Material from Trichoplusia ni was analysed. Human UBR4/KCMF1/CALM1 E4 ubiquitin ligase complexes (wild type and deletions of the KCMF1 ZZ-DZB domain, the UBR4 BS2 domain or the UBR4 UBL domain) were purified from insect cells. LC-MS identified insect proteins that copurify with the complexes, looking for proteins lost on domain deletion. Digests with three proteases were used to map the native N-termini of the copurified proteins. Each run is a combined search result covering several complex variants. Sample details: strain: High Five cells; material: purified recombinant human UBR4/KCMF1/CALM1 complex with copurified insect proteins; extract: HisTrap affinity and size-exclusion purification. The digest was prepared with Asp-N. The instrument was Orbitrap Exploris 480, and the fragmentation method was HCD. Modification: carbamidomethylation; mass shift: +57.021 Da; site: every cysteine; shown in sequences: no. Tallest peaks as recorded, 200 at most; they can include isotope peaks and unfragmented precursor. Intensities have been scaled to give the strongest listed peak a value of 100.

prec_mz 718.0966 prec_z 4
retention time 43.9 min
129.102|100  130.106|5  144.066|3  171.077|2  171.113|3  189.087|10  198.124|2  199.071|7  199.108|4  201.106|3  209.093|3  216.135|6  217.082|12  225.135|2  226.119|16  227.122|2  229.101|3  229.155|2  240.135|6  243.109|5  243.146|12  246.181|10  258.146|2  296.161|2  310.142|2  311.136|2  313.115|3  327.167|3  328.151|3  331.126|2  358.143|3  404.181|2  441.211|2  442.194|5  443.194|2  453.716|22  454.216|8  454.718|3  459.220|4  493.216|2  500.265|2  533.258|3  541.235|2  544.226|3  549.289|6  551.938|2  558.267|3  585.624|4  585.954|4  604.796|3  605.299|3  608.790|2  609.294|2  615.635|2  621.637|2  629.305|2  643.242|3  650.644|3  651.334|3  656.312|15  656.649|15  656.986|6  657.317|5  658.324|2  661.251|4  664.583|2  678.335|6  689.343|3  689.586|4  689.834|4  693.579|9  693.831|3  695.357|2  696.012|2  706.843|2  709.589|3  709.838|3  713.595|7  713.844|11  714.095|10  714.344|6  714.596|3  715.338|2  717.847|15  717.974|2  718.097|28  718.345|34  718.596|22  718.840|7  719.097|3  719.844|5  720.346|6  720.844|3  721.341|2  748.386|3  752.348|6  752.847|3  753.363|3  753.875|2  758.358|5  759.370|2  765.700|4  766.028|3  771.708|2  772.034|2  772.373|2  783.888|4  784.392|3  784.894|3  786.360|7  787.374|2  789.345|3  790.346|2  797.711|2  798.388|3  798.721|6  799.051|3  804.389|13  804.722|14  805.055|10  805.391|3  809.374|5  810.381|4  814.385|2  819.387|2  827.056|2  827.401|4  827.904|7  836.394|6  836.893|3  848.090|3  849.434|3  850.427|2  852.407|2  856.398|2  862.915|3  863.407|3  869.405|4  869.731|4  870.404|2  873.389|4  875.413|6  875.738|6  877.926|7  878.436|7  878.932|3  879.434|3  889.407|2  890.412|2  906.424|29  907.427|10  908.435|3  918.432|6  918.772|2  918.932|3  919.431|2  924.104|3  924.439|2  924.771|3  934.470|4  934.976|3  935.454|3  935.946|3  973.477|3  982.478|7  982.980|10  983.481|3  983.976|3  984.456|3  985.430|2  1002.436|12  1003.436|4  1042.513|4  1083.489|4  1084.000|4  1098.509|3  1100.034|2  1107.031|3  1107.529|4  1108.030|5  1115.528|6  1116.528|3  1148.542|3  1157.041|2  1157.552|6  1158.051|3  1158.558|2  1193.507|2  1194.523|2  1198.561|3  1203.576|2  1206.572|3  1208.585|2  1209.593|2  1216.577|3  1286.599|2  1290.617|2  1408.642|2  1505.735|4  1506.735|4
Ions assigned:
- prec++++ M+1, 718.35
- y(8)+, 906.42
- prec++++, 718.10
- prec++++ M+2, 718.60
- y(8)++, 453.72
- y(22)+++ M+1, 804.72
- y(22)+++, 804.39
- b(9)+, 1002.44
- b(2)+, 217.08
- NK internal, 243.15
- prec-NH3++++, 713.84
- y(8)+ M+1, 907.43
- b(18)++ M+1, 982.98
- y(22)+++ M+2, 805.06
- y(2)+, 246.18
- a(2)+, 189.09
- prec-NH3++++ M+1, 714.10
- y(8)++ M+1, 454.22
- prec-H2O++++, 713.60
- y(16)++, 877.93
- b(7)+, 786.36
- b(18)++, 982.48
- y(15)++ M+1, 827.90
- b(2)-H2O+, 199.07
- y(21)++, 1157.55
- y(5)+, 549.29
- b(17)++, 918.43
- prec-NH3++++ M+2, 714.34
- EK-H2O internal, 240.14
- b(10)+, 1115.53
- b(24)+++, 875.41
- y(6)+, 678.34
- SK internal, 216.14
- y(20)++ M+2, 1108.03
- b(14)-NH3++, 758.36
- y(7)+, 809.37
- b(4)-NH3+, 442.19
- y(17)++, 934.47
- y(15)++, 827.40
- y(20)++ M+1, 1107.53
- y(14)++, 783.89
- y(16)-NH3++, 869.41
- b(4)+, 459.22
- b(8)+, 873.39
- PT internal, 199.11
- y(19)++, 1042.51
- y(16)+++, 585.62
- b(9)+ M+1, 1003.44
- y(16)+++ M+1, 585.95
- y(7)+ M+1, 810.38
- PMESSE internal, 661.25
- y(20)++, 1107.03
- PME internal, 358.14
- PM-CO internal, 201.11
- PTE internal, 328.15
- y(8)+ M+2, 908.44
- y(11)++ M+1, 605.30
- y(22)+++ M+3, 805.39
- y(17)++ M+1, 934.98
- y(25)++++, 689.34
- b(18)-H2O++, 973.48
- PT-CO internal, 171.11
- b(18)++ M+2, 983.48
- PTESE internal, 544.23
- b(3)-H2O+, 313.12
- PM internal, 229.10
- b(11)+, 1216.58
- y(14)++ M+2, 784.89
- b(18)++ M+3, 983.98
- y(14)++ M+1, 784.39
- b(11)-H2O+, 1198.56
- y(11)++, 604.80
- b(10)-NH3+, 1098.51
- b(17)++ M+1, 918.93
- y(21)++ M+1, 1158.05
- y(21)-H2O++, 1148.54
- b(10)+ M+1, 1116.53
- b(10)++, 558.27
- prec-NH3++++ M+3, 714.60
- y(8)++ M+2, 454.72
- y(8)-NH3+ M+1, 890.41
- PTE-H2O internal, 310.14
- y(15)+++, 551.94
- y(8)-NH3+, 889.41
- b(17)++ M+2, 919.43
- b(9)-NH3++, 493.22
- b(11)++, 608.79
- y(2)-NH3+, 229.16
- y(21)++ M+2, 1158.56
- y(11)+ M+1, 1209.59
- EK internal, 258.15
- y(11)+, 1208.59
- b(4)-NH3+ M+1, 443.19
- b(3)+, 331.13
- b(11)++ M+1, 609.29
- SK-H2O internal, 198.12
- b(4)-H2O+, 441.21
ID: DTNKPTESELTSKTESSKPMESSEKV, confident
Calculated mass: 2868.3546 Da
Matched intensity: 55%
Bonds covered: 19 of 25
Species: Trichoplusia ni
Precursor neutral mass: 2868.357 Da